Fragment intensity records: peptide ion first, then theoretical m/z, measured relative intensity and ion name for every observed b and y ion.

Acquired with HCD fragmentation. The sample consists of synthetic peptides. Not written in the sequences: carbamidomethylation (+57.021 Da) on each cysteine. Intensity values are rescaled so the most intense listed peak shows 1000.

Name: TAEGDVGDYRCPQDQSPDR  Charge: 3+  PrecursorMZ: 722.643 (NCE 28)
m/z 997.419 intensidad 1000 (y17²⁺)
m/z 797.339 intensidad 990 (y13²⁺)
m/z 932.898 intensidad 850 (y16²⁺)
m/z 711.315 intensidad 540 (y11²⁺)
m/z 846.873 intensidad 500 (y14²⁺)
m/z 173.092 intensidad 490 (b2)
m/z 904.387 intensidad 210 (y15²⁺)
m/z 602.289 intensidad 160 (y5)
m/z 302.135 intensidad 120 (b3)
m/z 768.828 intensidad 100 (y12²⁺)
m/z 717.316 intensidad 90 (y6)
m/z 1032.937 intensidad 80 (y18²⁺)
m/z 474.183 intensidad 70 (b5)
m/z 175.119 intensidad 60 (y1)
m/z 629.783 intensidad 60 (y10²⁺)
m/z 573.251 intensidad 50 (b6)
m/z 471.717 intensidad 40 (y8²⁺)
m/z 630.273 intensidad 40 (b7)
m/z 942.428 intensidad 40 (y8)
m/z 359.156 intensidad 20 (b4)
m/z 387.199 intensidad 20 (y3)
m/z 845.375 intensidad 20 (y7)
m/z 551.733 intensidad 10 (y9²⁺)
m/z 1102.458 intensidad 10 (y9)

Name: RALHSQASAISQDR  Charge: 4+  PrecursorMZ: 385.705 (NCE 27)
m/z 505.237 intensidad 1000 (y4)
m/z 382.712 intensidad 526 (b7²⁺)
m/z 426.228 intensidad 392 (b8²⁺)
m/z 347.193 intensidad 340 (b6²⁺)
m/z 418.204 intensidad 268 (y3)
m/z 461.746 intensidad 247 (b9²⁺)
m/z 175.119 intensidad 196 (y1)
m/z 290.146 intensidad 155 (y2)
m/z 478.288 intensidad 113 (b4)
m/z 253.122 intensidad 72 (y4²⁺)
m/z 922.485 intensidad 62 (b9)
m/z 565.320 intensidad 52 (b5)
m/z 618.321 intensidad 52 (y5)
m/z 341.230 intensidad 41 (b3)
m/z 239.648 intensidad 31 (b4²⁺)
m/z 693.379 intensidad 31 (b6)
m/z 518.288 intensidad 21 (b10²⁺)

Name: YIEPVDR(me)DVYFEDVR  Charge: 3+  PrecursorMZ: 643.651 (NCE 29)
m/z 762.378 intensidad 1000 (y12²⁺)
m/z 826.899 intensidad 960 (y13²⁺)
m/z 274.187 intensidad 430 (y2)
m/z 277.155 intensidad 270 (b2)
m/z 883.441 intensidad 130 (y14²⁺)
m/z 606.804 intensidad 70 (y9²⁺)
m/z 665.325 intensidad 70 (y5)
m/z 828.389 intensidad 70 (y6)
m/z 406.197 intensidad 50 (b3)
m/z 713.852 intensidad 40 (y11²⁺)
m/z 175.119 intensidad 30 (y1)
m/z 389.214 intensidad 30 (y3)
m/z 518.257 intensidad 30 (y4)
m/z 664.318 intensidad 30 (y10²⁺)
m/z 927.457 intensidad 20 (y7)

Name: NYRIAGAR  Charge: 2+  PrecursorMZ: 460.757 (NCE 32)
m/z 487.299 intensidad 1000 (y5)
m/z 175.119 intensidad 900 (y1)
m/z 374.215 intensidad 630 (y4)
m/z 746.394 intensidad 520 (b7)
m/z 434.215 intensidad 280 (b3)
m/z 303.178 intensidad 260 (y3)
m/z 675.357 intensidad 260 (b6)
m/z 278.114 intensidad 150 (b2)
m/z 322.204 intensidad 150 (y6²⁺)
m/z 618.336 intensidad 140 (b5)
m/z 403.735 intensidad 130 (y7²⁺)
m/z 246.156 intensidad 60 (y2)
m/z 547.299 intensidad 50 (b4)

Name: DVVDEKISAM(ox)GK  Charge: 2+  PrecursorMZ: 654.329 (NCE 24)
m/z 622.323 intensidad 1000 (y6)
m/z 547.282 intensidad 400 (y10²⁺)
m/z 215.103 intensidad 180 (b2)
m/z 596.816 intensidad 130 (y11²⁺)
m/z 509.239 intensidad 120 (y5)
m/z 994.487 intensidad 120 (y9)
m/z 497.747 intensidad 110 (y9²⁺)
m/z 750.418 intensidad 70 (y7)
m/z 879.460 intensidad 70 (y8)
m/z 314.171 intensidad 60 (b3)
m/z 429.198 intensidad 60 (b4)
m/z 1093.556 intensidad 60 (y10)
m/z 204.134 intensidad 50 (y2)
m/z 558.241 intensidad 50 (b5)
m/z 799.420 intensidad 50 (b7)
m/z 440.234 intensidad 40 (y8²⁺)
m/z 351.170 intensidad 30 (y3)
m/z 422.207 intensidad 30 (y4)
m/z 886.452 intensidad 20 (b8)
m/z 1104.524 intensidad 20 (b10)
m/z 147.113 intensidad 10 (y1)

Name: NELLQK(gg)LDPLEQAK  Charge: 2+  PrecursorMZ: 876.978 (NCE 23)
m/z 685.388 intensidad 1000 (y6)
m/z 1068.568 intensidad 740 (b8)
m/z 800.415 intensidad 670 (y7)
m/z 913.499 intensidad 530 (y8)
m/z 357.177 intensidad 480 (b3)
m/z 755.435 intensidad 410 (y12²⁺)
m/z 1155.637 intensidad 390 (y9)
m/z 1283.695 intensidad 350 (y10)
m/z 819.957 intensidad 340 (y13²⁺)
m/z 953.541 intensidad 340 (b7)
m/z 470.261 intensidad 320 (b4)
m/z 840.457 intensidad 310 (b6)
m/z 698.893 intensidad 260 (y11²⁺)
m/z 244.093 intensidad 250 (b2)
m/z 346.208 intensidad 210 (y3)
m/z 1396.779 intensidad 210 (y11)
m/z 598.320 intensidad 140 (b5)
m/z 218.150 intensidad 110 (y2)
m/z 475.251 intensidad 110 (y4)
m/z 803.925 intensidad 90 (b13²⁺)
m/z 1278.705 intensidad 90 (b10)
m/z 1407.748 intensidad 90 (b11)
m/z 147.113 intensidad 80 (y1)
m/z 642.351 intensidad 80 (y10²⁺)